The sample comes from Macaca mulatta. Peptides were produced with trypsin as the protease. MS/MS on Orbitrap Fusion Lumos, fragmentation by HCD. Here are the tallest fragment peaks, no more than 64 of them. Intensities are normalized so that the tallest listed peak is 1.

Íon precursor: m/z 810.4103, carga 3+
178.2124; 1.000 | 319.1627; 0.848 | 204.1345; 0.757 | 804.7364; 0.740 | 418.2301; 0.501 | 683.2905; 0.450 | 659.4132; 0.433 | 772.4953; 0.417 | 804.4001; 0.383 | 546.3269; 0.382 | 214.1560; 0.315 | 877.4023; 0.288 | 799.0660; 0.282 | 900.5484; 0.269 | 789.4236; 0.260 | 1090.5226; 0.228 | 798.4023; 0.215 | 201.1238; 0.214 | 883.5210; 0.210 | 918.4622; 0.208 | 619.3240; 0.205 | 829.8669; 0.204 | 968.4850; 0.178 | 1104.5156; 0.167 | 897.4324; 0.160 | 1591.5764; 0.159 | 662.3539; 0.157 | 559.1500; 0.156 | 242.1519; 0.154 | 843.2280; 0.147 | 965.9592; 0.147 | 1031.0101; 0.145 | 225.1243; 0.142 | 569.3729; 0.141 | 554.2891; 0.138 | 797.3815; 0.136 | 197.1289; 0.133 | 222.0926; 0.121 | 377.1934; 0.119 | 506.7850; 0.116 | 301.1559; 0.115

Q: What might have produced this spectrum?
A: QLKEHAVEGDC(cam)DFQLLKVN(deam)GK
P(correct): 99%

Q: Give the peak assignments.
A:
m/z 204.1345: y2
m/z 214.1560: a2
m/z 225.1243: b2-NH3
m/z 242.1519: b2
m/z 319.1627: y3
m/z 418.2301: y4
m/z 546.3269: y5
m/z 619.3240: b5-NH3
m/z 659.4132: y6
m/z 683.2905: b12-NH3++
m/z 772.4953: y7
m/z 789.4236: b7-NH3
m/z 804.4001: p-H2O+++
m/z 804.7364: p-NH3+++
m/z 877.4023: b15-NH3++
m/z 883.5210: y8-NH3
m/z 897.4324: y16++
m/z 900.5484: y8
m/z 918.4622: b8-NH3
m/z 965.9592: y17++
m/z 1090.5226: b10-NH3

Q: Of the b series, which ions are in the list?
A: b2.

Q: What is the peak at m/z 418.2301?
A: It is y4 at m/z 418.2301: the last 4 residues (VNGK), charge 1+.